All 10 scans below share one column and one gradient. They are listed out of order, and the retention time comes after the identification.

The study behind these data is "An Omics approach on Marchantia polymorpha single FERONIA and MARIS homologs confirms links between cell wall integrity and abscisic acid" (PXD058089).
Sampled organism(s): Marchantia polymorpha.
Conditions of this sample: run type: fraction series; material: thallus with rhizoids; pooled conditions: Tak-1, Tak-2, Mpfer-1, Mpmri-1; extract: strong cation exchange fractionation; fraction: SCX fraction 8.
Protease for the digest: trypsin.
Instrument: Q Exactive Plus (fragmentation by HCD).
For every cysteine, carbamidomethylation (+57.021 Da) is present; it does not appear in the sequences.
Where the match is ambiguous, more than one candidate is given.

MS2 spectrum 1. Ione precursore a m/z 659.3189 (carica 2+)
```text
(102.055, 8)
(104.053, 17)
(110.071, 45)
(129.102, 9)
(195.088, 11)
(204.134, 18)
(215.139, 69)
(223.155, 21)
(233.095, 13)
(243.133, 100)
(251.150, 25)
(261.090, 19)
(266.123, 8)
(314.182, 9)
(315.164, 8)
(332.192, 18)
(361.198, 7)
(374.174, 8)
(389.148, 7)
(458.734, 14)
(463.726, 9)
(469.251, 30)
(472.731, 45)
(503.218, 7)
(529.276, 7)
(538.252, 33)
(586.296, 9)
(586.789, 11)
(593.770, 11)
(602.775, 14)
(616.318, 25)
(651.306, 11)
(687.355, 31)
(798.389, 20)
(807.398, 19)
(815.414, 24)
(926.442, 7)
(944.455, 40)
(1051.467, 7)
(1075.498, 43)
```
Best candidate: LEMEQAFHQGK
Match probability: 0.99
Peak annotations:
243.133: b2
215.139: a2
472.731: y8^2+
110.071: Imm-H
1075.498: y9
944.455: y8
538.252: y9^2+
687.355: y6
469.251: y4
616.318: y5
815.414: y7
798.389: y7-NH3
261.090: int. EM
332.192: y3
204.134: y2
104.053: Imm-M
602.775: y10^2+
233.095: int. EM-CO
593.770: y10-H2O^2+
314.182: y3-H2O
129.102: y1-H2O
463.726: y8-H2O^2+
315.164: y3-NH3
374.174: b3
266.123: int. HQ
102.055: Imm-E
389.148: int. MEQ
503.218: b4
926.442: y8-H2O
RT (min): 45.3

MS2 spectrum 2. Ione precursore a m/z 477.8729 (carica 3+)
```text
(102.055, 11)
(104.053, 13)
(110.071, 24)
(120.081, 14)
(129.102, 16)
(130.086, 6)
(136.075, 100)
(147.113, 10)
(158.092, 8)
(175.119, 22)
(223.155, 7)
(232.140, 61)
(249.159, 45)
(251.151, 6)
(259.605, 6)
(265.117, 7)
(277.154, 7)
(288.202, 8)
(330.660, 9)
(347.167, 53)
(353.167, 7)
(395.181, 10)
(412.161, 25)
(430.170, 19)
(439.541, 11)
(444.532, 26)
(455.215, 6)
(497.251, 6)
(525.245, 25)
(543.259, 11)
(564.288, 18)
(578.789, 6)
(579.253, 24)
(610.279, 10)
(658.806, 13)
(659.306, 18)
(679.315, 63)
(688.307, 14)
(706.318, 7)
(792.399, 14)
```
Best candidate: EYHIYM(+15.99)TMDGR
Match probability: 0.98
Peak annotations:
136.075: Imm-Y
232.140: y2
347.167: y3
249.159: int. IY-CO
412.161: b3-H2O
525.245: b4-H2O
579.253: y5
110.071: Imm-H
175.119: y1
430.170: b3
688.307: b5-H2O
104.053: Imm-M
543.259: b4
102.055: a1
158.092: y1-NH3
706.318: b5
277.154: int. IY
265.117: a2
223.155: int. HI-CO
251.151: int. HI
RT (min): 47.5

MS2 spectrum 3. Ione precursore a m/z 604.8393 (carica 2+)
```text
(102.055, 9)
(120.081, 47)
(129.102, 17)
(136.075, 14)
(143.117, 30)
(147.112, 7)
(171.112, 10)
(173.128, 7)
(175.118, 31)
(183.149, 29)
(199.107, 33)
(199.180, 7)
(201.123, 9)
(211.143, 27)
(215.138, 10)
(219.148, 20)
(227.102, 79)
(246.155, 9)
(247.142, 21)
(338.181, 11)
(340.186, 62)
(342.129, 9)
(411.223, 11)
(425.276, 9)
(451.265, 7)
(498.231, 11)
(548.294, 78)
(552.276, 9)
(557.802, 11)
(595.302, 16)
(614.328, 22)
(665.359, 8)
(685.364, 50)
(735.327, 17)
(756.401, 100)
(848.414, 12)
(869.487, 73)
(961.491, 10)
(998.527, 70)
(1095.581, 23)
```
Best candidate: LPEIAAYIYR
Match probability: 0.99
Peak annotations:
756.401: y6
227.102: int. PE
548.294: y9^2+
869.487: y7
998.527: y8
340.186: b3
685.364: y5
199.107: int. PE-CO
175.118: y1
183.149: a2
211.143: b2
1095.581: y9
614.328: y4
136.075: Imm-Y
338.181: y2
411.223: int. PEIA
102.055: Imm-E
451.265: y3
RT (min): 83.1

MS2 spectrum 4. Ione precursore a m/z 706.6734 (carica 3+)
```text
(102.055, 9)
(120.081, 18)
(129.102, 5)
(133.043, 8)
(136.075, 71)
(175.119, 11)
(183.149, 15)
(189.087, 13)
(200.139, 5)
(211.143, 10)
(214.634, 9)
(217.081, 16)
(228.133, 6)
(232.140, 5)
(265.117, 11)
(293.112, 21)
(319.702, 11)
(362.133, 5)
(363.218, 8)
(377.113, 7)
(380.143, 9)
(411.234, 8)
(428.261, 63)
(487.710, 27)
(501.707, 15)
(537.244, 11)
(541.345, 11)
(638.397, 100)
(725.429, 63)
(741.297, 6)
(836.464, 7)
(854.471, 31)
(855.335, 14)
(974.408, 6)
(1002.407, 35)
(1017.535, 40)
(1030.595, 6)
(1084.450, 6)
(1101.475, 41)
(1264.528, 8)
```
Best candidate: SECINHNFVYESPLPVGR
Match probability: 0.99
Peak annotations:
638.397: y6
136.075: Imm-Y
428.261: y4
725.429: y7
1101.475: b9
1017.535: y9
1002.407: b8
854.471: y8
293.112: int. YE
120.081: Imm-F
217.081: b2
183.149: int. PL-CO
501.707: b8^2+
855.335: b7
189.087: a2
265.117: int. YE-CO
541.345: y5
319.702: y6^2+
175.119: y1
211.143: int. PL
102.055: Imm-E
214.634: y4^2+
380.143: int. YES
133.043: Imm-C(cam)
411.234: y4-NH3
363.218: y7^2+
1264.528: b10
836.464: y8-H2O
377.113: b3
974.408: a8
741.297: b6
1084.450: b9-NH3
228.133: int. IN
200.139: int. IN-CO
362.133: int. YES-H2O
232.140: y2
RT (min): 75.4

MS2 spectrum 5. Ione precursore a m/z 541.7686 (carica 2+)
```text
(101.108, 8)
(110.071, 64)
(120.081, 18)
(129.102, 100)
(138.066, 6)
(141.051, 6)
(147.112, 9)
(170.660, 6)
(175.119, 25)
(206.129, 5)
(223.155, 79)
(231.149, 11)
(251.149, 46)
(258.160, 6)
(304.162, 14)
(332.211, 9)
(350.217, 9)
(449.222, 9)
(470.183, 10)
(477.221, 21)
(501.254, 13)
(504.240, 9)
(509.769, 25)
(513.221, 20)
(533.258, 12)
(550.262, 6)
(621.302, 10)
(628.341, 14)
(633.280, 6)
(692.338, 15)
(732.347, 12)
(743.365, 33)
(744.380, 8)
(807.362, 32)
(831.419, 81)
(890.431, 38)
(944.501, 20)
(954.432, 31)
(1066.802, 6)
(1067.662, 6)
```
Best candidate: KFDAAVM(+15.99)ER
Match probability: 0.99
Peak annotations:
890.431: y8-CH4SO
743.365: y7-CH4SO
807.362: y7
954.432: y8
175.119: y1
509.769: precursor-CH4SO^2+
120.081: Imm-F
692.338: y6
304.162: y2
628.341: y6-CH4SO
533.258: precursor-NH3^2+
621.302: y5
101.108: a1
550.262: y4
258.160: b2-H2O
Probable second peptide in the scan: HIVVEAEER (2+), giving b2 251.149, b3 350.217, y4 504.240, y5 633.280, y6 732.347, y7 831.419, y8 944.501
RT (min): 24.1

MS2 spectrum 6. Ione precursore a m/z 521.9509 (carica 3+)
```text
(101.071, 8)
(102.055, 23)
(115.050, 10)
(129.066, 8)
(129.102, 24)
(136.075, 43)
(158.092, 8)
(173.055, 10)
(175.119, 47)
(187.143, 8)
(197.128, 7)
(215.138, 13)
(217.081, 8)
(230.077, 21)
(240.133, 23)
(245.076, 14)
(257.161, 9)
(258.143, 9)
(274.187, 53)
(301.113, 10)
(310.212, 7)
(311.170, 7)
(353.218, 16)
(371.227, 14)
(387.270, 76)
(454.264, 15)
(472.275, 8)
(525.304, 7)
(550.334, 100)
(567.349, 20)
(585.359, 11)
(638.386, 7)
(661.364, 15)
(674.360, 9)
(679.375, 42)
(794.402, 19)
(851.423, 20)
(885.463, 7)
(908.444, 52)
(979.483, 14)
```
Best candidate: EKITLAGGDEYIVR
Match probability: 0.99
Peak annotations:
550.334: y4
387.270: y3
274.187: y2
908.444: y8
175.119: y1
136.075: Imm-Y
679.375: y5
102.055: a1
240.133: b2-H2O
230.077: int. GGD
567.349: b5-H2O
851.423: y7
794.402: y6
353.218: b3-H2O
454.264: b4-H2O
661.364: y5-H2O
979.483: y9
371.227: b3
245.076: int. DE
215.138: int. IT
585.359: b5
115.050: int. GG
301.113: int. AGGD
173.055: int. GD
258.143: b2
257.161: y2-NH3
472.275: b4
158.092: y1-NH3
129.066: int. AG
217.081: int. DE-CO
187.143: int. IT-CO
101.071: int. AG-CO
197.128: int. IT-H2O
885.463: b9
638.386: b6-H2O
RT (min): 65.5

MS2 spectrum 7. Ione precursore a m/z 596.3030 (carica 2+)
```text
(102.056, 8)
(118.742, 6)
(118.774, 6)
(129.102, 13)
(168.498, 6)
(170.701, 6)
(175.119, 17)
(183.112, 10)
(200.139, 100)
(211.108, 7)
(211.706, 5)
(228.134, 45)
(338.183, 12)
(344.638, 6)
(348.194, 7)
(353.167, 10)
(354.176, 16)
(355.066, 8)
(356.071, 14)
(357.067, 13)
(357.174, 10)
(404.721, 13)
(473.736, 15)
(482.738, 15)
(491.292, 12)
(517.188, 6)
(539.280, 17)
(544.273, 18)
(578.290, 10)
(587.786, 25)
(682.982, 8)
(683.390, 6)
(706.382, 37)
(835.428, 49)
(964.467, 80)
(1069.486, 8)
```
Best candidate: NLEESQTSKR
Match probability: 0.99
Peak annotations:
200.139: a2
964.467: y8
835.428: y7
228.134: b2
706.382: y6
587.786: precursor-NH3^2+
539.280: y9^2+
175.119: y1
473.736: y8-H2O^2+
482.738: y8^2+
491.292: y4
357.174: b3
102.056: Imm-E
211.108: b2-NH3
RT (min): 8.1

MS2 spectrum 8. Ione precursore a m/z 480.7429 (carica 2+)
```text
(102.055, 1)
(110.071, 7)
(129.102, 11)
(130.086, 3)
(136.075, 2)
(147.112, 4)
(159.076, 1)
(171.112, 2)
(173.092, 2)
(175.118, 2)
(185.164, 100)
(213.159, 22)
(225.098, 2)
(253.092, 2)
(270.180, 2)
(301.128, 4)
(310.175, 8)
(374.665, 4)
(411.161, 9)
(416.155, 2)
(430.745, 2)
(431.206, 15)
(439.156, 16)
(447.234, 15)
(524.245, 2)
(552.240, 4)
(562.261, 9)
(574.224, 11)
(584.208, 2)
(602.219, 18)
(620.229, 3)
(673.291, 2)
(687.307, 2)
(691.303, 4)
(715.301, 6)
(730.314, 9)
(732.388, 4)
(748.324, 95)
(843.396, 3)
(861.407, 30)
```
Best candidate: VLGEDHYK
Match probability: 0.99
Peak annotations:
185.164: a2
748.324: y6
861.407: y7
213.159: b2
439.156: int. GEDH
431.206: y7^2+
447.234: y3
129.102: y1-H2O
562.261: y4
730.314: y6-H2O
310.175: y2
110.071: Imm-H
147.112: y1
374.665: y6^2+
301.128: int. HY
691.303: y5
843.396: y7-H2O
130.086: y1-NH3
253.092: int. DH
171.112: int. LG
416.155: int. DHY
270.180: b3
136.075: Imm-Y
225.098: int. DH-CO
673.291: y5-H2O
102.055: Imm-E
RT (min): 20.0

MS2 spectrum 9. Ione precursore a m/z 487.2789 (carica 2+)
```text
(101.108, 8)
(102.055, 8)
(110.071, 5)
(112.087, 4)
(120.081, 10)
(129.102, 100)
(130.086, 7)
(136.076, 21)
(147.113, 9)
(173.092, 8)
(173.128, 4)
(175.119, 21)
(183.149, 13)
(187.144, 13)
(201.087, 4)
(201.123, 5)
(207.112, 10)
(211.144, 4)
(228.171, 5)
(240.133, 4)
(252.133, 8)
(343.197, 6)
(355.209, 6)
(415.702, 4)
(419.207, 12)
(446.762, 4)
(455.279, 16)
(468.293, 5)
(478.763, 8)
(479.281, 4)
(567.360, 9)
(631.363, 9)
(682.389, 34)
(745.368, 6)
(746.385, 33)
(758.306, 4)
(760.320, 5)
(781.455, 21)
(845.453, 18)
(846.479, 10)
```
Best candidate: KVDVIPM(+15.99)R
Match probability: 0.99
Peak annotations:
682.389: y6-CH4SO
746.385: y6
175.119: y1
781.455: y7-CH4SO
845.453: y7
455.279: precursor-CH4SO^2+
419.207: y3
567.360: y5-CH4SO
631.363: y5
101.108: a1
478.763: precursor-NH3^2+
355.209: y3-CH4SO
343.197: b3
228.171: b2
468.293: y4-CH4SO
112.087: Imm-R-NH3
211.144: b2-NH3
RT (min): 41.1

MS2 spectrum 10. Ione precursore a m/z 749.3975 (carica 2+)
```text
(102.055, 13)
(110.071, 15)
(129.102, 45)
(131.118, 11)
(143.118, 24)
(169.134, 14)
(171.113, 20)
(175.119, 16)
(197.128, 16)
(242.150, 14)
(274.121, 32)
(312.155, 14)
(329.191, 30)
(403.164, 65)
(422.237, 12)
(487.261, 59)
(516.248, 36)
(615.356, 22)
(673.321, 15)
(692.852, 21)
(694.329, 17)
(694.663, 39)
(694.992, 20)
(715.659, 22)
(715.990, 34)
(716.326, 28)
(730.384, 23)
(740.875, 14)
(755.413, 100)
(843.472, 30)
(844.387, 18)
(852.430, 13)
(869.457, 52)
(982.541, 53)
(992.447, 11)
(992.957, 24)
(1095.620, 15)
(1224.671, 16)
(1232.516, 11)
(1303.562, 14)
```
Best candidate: LCEILNPSNKPGR
Match probability: 0.99
Peak annotations:
755.413: y7
403.164: b3
982.541: y9
869.457: y8
516.248: b4
274.121: b2
329.191: y3
692.852: y12^2+
1224.671: y11
175.119: y1
1095.620: y10
740.875: precursor-NH3^2+
102.055: Imm-E
852.430: y8-NH3
RT (min): 45.7